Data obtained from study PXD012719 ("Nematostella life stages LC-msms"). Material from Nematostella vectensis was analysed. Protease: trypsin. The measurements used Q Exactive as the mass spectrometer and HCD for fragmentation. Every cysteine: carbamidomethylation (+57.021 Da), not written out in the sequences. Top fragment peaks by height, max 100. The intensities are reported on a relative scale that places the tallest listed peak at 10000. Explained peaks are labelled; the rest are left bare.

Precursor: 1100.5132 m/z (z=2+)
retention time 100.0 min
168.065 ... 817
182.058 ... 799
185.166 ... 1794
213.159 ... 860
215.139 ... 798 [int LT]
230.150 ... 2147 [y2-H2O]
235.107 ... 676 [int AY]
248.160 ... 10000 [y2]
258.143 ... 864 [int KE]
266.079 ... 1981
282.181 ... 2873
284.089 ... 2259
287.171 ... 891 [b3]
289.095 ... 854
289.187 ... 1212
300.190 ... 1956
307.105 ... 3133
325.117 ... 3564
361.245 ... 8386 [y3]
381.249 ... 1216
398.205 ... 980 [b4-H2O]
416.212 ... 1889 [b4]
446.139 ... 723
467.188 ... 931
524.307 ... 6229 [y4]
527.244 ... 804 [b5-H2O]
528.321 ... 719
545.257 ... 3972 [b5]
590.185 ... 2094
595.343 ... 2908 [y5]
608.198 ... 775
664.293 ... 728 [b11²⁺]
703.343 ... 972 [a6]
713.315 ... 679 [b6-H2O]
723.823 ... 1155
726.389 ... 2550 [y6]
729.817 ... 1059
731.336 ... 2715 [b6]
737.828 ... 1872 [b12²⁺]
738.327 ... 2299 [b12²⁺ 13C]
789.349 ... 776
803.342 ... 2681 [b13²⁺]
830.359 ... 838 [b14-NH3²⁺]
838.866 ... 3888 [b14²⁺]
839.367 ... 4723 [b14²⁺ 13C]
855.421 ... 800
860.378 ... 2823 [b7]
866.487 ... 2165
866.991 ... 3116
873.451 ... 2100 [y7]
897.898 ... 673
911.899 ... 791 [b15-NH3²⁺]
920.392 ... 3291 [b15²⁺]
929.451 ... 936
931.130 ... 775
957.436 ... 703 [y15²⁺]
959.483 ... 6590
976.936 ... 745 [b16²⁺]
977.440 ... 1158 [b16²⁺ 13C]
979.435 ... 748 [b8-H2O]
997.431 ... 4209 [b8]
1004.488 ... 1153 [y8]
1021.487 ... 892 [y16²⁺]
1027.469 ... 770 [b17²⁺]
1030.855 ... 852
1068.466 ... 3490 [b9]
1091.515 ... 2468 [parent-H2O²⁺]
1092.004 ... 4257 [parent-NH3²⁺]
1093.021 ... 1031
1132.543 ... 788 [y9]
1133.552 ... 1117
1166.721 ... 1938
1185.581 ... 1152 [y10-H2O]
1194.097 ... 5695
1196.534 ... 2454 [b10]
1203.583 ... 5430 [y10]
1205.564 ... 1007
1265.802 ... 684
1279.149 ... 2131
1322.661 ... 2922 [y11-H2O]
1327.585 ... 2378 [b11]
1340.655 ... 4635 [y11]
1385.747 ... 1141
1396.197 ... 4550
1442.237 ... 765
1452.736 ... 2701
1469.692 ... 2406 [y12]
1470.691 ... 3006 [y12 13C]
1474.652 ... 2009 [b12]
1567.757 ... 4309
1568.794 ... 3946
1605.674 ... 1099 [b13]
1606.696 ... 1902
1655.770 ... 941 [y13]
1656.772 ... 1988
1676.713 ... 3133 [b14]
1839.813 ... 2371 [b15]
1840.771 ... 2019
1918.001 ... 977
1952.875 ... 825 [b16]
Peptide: ASKEEWEHAQMFMAYLTK, confident
Mods: none | Molecular formula: C99H146N24O29S2 | Calculated monoisotopic mass: 2199.0129 Da | Cleavages seen: 16 of 17 | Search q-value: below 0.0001 | Protein: Ferritin (NEMVEDRAFT_v1g123261, A7SM22) | Location: 46-63 | Protein's organism: Nematostella vectensis | Precursor neutral mass: 2199.012 Da